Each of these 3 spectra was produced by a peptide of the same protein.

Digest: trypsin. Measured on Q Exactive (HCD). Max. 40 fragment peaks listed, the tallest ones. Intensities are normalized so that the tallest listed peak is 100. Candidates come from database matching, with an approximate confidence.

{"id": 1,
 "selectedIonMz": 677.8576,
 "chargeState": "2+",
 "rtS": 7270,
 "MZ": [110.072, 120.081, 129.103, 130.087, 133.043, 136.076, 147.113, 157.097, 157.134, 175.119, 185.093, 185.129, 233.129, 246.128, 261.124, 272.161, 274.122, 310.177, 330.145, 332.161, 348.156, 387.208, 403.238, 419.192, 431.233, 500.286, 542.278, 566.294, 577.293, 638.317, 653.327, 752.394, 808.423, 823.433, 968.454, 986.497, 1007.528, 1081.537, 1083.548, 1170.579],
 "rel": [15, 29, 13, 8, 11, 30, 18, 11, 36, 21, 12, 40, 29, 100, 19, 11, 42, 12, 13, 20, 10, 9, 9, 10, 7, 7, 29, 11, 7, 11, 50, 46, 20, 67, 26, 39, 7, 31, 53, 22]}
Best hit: ALSPYAVSYLDR
Certainty: 0.90
Marked peaks: 823.433 is y7, 1083.548 is y9, 653.327 is y5, 752.394 is y6, 185.129 is b2, 986.497 is y8, 157.134 is a2, 136.076 is Imm-Y, 233.129 is PY-CO internal, 542.278 is y9^2, 1170.579 is y10, 175.119 is y1, 332.161 is PYA internal, 261.124 is PY internal, 330.145 is SPY-H2O internal, 185.093 is SP internal, 272.161 is b3, 566.294 is y4, 157.097 is SP-CO internal, 419.192 is SPYA internal, 348.156 is SPY internal, 431.233 is PYAV internal
Likely interfering peptide: C[+57.0215]ILC[+57.0215]GINVDYK/2 at m/z 677.82, with 147.113 is y1, 274.122 is b2, 310.177 is y2, 387.208 is b3, 638.317 is y5, 808.423 is y7, 968.454 is y8, 1081.537 is y9

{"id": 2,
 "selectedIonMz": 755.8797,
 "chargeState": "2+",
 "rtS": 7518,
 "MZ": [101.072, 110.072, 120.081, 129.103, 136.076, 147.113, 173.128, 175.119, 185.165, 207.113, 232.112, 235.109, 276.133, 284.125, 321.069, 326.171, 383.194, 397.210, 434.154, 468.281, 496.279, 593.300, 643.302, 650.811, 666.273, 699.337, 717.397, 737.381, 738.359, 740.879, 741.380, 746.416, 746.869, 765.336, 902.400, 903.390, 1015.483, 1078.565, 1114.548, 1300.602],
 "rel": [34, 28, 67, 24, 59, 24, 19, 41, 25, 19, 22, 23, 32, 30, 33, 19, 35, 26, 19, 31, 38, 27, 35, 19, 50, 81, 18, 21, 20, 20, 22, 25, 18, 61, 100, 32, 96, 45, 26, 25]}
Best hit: LPDAVLHVAEC[+57.0215]MR
Certainty: 0.99
Marked peaks: 902.400 is y7, 1015.483 is y8, 699.337 is y12^2, 765.336 is y6, 666.273 is y5, 175.119 is y1, 496.279 is b5, 383.194 is PDAV internal, 468.281 is a5, 284.125 is PDA internal, 110.072 is Imm-H, 593.300 is y10^2, 397.210 is b4, 1114.548 is y9, 1300.602 is y11, 746.416 is b7, 326.171 is b3, 650.811 is y11^2, 746.869 is p-H2O^2

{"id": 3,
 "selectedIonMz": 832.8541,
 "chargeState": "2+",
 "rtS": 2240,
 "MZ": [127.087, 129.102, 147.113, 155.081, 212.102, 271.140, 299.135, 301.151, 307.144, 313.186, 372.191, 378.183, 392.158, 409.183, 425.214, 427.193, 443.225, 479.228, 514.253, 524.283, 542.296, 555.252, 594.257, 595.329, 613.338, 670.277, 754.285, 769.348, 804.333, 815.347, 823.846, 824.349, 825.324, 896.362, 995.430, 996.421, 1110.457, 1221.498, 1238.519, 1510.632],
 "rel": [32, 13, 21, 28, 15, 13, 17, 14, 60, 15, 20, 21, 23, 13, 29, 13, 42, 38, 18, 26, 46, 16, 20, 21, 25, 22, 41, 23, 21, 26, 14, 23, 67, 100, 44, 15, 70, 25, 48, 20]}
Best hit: GPGSQQDVAAC[+57.0215]DTAC[+57.0215]K
Certainty: 0.99
Marked peaks: 896.362 is y8, 1110.457 is y10, 825.324 is y7, 307.144 is y2, 1238.519 is y11, 995.430 is y9, 754.285 is y6, 479.228 is y4, 127.087 is a2, 155.081 is b2, 1221.498 is y11-NH3, 769.348 is b8, 824.349 is p-NH3^2, 670.277 is b7, 147.113 is y1, 378.183 is y3, 1510.632 is y14, 594.257 is y5, 299.135 is b4, 555.252 is b6, 212.102 is b3, 823.846 is p-H2O^2, 409.183 is b5-H2O, 271.140 is a4, 427.193 is b5, 129.102 is y1-H2O

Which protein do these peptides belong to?
Transmembrane protein 214 (TMEM214, A0A8V0XVN2, Gallus gallus).

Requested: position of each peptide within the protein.
ALSPYAVSYLDR (278-289), GPGSQQDVAACDTACK (443-458), LPDAVLHVAECMR (591-603).

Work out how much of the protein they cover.
6% coverage, from 41 of 678 residues.